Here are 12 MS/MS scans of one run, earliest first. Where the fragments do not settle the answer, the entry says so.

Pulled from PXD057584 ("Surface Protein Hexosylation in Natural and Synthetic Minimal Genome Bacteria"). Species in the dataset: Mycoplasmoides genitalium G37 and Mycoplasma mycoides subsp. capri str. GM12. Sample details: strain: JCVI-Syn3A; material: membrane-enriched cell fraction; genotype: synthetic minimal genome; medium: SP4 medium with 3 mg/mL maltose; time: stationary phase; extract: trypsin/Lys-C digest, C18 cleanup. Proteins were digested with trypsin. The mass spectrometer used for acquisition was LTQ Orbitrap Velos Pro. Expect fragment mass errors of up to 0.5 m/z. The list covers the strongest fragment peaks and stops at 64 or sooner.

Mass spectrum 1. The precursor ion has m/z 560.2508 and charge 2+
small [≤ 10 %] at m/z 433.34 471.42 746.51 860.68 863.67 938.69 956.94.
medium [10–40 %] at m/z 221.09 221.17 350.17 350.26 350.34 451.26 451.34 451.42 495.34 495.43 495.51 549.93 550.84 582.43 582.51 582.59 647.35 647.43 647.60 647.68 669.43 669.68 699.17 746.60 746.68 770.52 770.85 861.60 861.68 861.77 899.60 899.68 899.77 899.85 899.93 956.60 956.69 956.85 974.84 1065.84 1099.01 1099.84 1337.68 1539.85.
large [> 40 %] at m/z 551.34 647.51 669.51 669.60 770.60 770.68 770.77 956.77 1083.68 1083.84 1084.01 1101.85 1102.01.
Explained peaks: 495.43 -> y4 | 582.51 -> y5 +S | 669.60 -> y6 +S | 770.68 -> y7 +T | 899.68 -> y8 +E | 956.77 -> y9 +G | 221.17 -> b2 +YG | 350.26 -> b3 +E | 451.34 -> b4 +T | 938.69 -> y9-H2O | 433.34 -> b4-H2O | 551.34 -> p-H2O(2+)
Peptide call: YGETSSSFNK [90%]

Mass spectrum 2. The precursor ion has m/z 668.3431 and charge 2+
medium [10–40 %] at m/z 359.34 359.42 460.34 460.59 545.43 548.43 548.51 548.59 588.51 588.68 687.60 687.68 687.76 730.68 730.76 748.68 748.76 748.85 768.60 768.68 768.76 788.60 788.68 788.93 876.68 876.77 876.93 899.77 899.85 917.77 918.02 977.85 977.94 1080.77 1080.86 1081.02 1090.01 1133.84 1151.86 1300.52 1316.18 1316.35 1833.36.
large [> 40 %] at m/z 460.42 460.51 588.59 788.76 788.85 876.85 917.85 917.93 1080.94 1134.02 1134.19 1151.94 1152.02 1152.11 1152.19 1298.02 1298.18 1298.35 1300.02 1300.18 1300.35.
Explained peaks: 359.34 -> y3 +PDK | 460.42 -> y4 +T | 588.59 -> y5 +Q | 687.68 -> y6 +V | 788.76 -> y7 +T | 917.85 -> y8 +E | 1080.94 -> y9 +Y | 1152.02 -> y10 +A | 548.51 -> b5 | 748.76 -> b7 +TV | 876.85 -> b8 +Q | 977.94 -> b9 +T | 899.85 -> y8-H2O | 1133.84 -> y10-H2O | 730.68 -> b7-H2O
Peptide call: AIAYETVQTPDK [90%]

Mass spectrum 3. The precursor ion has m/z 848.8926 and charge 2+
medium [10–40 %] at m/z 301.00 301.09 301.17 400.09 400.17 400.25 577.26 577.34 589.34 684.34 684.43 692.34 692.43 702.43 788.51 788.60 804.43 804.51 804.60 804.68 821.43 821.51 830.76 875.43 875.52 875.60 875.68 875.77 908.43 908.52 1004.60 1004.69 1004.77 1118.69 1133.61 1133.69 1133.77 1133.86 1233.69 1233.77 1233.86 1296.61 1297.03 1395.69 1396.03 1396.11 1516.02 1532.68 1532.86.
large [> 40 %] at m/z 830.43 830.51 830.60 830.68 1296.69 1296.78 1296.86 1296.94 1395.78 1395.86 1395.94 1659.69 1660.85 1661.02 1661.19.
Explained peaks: 788.51 -> y7 | 875.52 -> y8 +S | 1004.69 -> y9 +E | 1133.69 -> y10 +E | 1296.78 -> y11 +Y | 1395.86 -> y12 +V | 1532.86 -> y13 +H | 301.09 -> b2 +YH | 400.17 -> b3 +V | 692.34 -> b5 +YE | 821.43 -> b6 +E | 908.43 -> b7 +S | 1118.69 -> b9 +PL | 1233.77 -> b10 +D
Peptide call: YHVYEESPLDSQTK picked at isotope +1 [90%]

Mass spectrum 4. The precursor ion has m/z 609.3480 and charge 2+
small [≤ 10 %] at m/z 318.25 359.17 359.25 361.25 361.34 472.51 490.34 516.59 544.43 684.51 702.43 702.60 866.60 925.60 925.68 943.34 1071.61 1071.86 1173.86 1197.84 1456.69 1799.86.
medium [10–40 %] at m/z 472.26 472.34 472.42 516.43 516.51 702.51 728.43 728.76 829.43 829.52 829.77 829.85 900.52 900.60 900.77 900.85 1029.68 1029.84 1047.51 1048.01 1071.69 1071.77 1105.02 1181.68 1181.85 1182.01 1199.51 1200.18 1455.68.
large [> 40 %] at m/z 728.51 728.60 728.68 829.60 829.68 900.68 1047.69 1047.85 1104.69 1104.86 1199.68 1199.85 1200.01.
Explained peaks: 516.51 -> y4 | 728.60 -> y6 +PD | 829.68 -> y7 +T | 900.68 -> y8 +A | 1047.69 -> y9 +F | 1104.86 -> y10 +G | 318.25 -> b3 +IGF | 490.34 -> b5 +AT | 702.51 -> b7 +PD | 1071.77 -> b10 +QLK | 1029.68 -> y9-H2O | 472.34 -> b5-H2O | 684.51 -> b7-H2O | 925.60 -> b9-H2O | 361.25 -> a4
Peptide call: IGFATPDQLKK [90%]

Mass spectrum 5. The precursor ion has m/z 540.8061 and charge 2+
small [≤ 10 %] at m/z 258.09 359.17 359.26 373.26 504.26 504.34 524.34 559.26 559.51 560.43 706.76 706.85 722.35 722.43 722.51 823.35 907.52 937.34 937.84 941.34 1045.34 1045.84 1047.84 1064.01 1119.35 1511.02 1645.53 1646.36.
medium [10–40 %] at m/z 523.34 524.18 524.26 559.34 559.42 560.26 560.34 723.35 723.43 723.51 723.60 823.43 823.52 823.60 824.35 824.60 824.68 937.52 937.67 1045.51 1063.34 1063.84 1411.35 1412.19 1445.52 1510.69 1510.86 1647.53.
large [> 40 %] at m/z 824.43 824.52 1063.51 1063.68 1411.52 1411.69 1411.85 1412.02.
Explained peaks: 373.26 -> y3 +VVR | 559.34 -> y5 +SV | 722.43 -> y6 +Y | 823.52 -> y7 +T | 258.09 -> b3 +SGI | 359.17 -> b4 +T | 504.26 -> b5-H2O
Peptide call: SGITYSVVVR [65%]

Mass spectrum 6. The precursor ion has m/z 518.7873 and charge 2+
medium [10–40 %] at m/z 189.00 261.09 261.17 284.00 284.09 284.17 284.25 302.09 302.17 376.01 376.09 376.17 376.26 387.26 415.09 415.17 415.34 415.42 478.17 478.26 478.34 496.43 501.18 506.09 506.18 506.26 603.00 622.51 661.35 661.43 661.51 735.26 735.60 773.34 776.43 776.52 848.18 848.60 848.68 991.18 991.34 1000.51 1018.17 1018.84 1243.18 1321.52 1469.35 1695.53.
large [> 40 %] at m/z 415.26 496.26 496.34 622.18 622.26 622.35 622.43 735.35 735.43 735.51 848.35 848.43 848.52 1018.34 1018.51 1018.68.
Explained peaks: 261.09 -> y2 +NK | 376.17 -> y3 +D | 622.35 -> y5 +VF | 735.43 -> y6 +L | 848.52 -> y7 +L | 189.00 -> b2 +ST | 302.09 -> b3 +L | 415.26 -> b4 +L | 661.43 -> b6 +VF | 776.52 -> b7 +D | 506.18 -> y4-NH3 | 284.09 -> b3-H2O | 496.34 -> b5-H2O | 387.26 -> a4
Peptide call: STLLVFDNK [99%]

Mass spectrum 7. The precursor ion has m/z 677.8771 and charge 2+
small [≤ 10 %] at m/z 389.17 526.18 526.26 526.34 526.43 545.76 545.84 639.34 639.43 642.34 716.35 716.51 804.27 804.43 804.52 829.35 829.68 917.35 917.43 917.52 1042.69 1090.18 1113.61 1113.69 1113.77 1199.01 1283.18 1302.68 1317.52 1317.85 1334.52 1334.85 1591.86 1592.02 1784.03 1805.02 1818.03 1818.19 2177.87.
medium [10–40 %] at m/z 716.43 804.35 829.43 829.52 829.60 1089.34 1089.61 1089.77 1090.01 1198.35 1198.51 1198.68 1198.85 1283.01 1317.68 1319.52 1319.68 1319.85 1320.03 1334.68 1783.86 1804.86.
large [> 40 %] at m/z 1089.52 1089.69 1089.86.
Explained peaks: 389.17 -> y3 +NQK | 716.43 -> y6 +IIT | 829.52 -> y7 +I | 1089.69 -> y9 +PY | 545.76 -> y9(2+)
Peptide call: TYPYIIITNQK picked at isotope +1 [35%]

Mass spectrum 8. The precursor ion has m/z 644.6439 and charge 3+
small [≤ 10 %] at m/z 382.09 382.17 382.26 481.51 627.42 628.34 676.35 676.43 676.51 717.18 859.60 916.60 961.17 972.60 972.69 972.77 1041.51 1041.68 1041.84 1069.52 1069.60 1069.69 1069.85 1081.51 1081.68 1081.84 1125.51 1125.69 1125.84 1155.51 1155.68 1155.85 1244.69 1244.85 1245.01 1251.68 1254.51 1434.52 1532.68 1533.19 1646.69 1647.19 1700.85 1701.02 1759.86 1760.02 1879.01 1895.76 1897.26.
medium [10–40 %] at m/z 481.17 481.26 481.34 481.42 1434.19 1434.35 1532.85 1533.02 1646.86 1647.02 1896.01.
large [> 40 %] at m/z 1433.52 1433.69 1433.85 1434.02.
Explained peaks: 676.43 -> y6 | 1041.68 -> y9 +HEV | 1155.68 -> y10 +N | 1433.85 -> y12 +FM | 1533.02 -> y13 +V | 1646.86 -> y14 +N | 382.17 -> b4-H2O | 481.26 -> b5-H2O | 628.34 -> b6-H2O
Peptide call: EGVNVFMNHEVLSVDDK [30%]

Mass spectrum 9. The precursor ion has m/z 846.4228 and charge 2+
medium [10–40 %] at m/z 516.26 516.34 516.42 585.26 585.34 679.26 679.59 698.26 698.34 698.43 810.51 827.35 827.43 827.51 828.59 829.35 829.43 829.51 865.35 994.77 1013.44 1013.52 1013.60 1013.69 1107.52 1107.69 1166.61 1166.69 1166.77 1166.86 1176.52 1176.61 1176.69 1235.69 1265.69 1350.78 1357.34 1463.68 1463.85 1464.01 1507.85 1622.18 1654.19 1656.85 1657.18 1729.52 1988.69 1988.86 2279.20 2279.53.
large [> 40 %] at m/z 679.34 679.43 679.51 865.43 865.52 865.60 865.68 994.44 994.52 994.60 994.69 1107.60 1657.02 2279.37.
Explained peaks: 516.34 -> y4 | 679.43 -> y5 +Y | 865.52 -> y6 +W | 994.60 -> y7 +E | 1107.60 -> y8 +L | 1235.69 -> y9 +Q | 1350.78 -> y10 +D | 1463.85 -> y11 +I | 585.34 -> b5 | 698.34 -> b6 +L | 827.43 -> b7 +E | 1013.52 -> b8 +W | 1176.61 -> b9 +Y | 810.51 -> b7-NH3
Peptide call: IDIDQLEWYNNLR [99%]

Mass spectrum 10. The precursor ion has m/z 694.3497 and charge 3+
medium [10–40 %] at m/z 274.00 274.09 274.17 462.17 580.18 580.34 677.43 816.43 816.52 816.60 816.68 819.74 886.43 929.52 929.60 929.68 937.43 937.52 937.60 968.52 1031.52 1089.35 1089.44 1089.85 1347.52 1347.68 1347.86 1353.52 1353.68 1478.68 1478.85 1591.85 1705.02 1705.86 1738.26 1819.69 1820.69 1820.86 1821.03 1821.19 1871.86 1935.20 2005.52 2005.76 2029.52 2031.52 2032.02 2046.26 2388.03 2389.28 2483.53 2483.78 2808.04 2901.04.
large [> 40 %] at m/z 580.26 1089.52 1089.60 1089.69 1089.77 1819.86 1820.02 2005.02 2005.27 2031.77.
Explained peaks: 937.43 -> y8 | 1478.85 -> y13 | 1591.85 -> y14 +L | 1705.02 -> y15 +L | 1031.52 -> b9 | 1935.20 -> b17 | 462.17 -> a4 | 1819.69 -> b16 or y16 | 1705.86 -> y15 isotope
Peptide call: FNDLLGHAYIDSNLFVDK [45%]

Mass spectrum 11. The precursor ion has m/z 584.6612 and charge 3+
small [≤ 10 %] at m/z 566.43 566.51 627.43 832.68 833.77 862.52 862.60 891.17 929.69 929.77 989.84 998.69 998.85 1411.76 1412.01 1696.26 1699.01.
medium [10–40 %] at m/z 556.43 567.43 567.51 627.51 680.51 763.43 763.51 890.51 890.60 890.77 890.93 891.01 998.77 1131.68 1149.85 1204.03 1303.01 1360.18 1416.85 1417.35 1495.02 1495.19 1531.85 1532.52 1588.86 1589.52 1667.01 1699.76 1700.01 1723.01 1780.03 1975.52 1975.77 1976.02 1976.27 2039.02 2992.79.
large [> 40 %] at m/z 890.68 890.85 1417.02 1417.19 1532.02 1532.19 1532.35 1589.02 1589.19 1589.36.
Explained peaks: 567.43 -> y4 | 890.68 -> y7 +PII | 989.84 -> y8 +V | 1204.03 -> y10 +DV | 1303.01 -> y11 +V | 1360.18 -> y12 +G | 1417.19 -> y13 +G | 1532.19 -> y14 +D | 1589.19 -> y15 +G | 763.43 -> b8 | 862.60 -> b9 +V | 680.51 -> y5 or y12(2+)
Peptide call: YGDGGVDVVPIIH[Carbamidomethyl]LLK [35%]

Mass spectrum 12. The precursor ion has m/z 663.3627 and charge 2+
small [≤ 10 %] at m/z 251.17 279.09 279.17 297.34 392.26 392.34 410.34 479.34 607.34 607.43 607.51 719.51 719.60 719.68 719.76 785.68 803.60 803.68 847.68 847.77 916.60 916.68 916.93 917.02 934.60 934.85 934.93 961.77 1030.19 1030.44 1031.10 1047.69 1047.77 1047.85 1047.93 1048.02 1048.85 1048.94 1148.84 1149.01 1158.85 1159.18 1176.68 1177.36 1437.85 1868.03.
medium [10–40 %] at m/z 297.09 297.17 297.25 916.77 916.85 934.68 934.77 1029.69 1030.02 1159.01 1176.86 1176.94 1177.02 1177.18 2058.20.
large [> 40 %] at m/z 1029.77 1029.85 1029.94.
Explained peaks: 297.17 -> y2 +FM | 410.34 -> y3 +L | 719.60 -> y6 +PVL | 847.77 -> y7 +K | 934.77 -> y8 +S | 1047.93 -> y9 +L | 279.17 -> b2 +DY | 392.26 -> b3 +L | 479.34 -> b4 +S | 607.43 -> b5 +K | 803.68 -> b7 +PV | 916.77 -> b8 +L | 1029.85 -> b9 +L | 1177.02 -> b10 +F | 785.68 -> b7-H2O | 1159.01 -> b10-H2O | 251.17 -> a2 | 1149.01 -> a10
Peptide call: DYLSKPVLLFM [90%]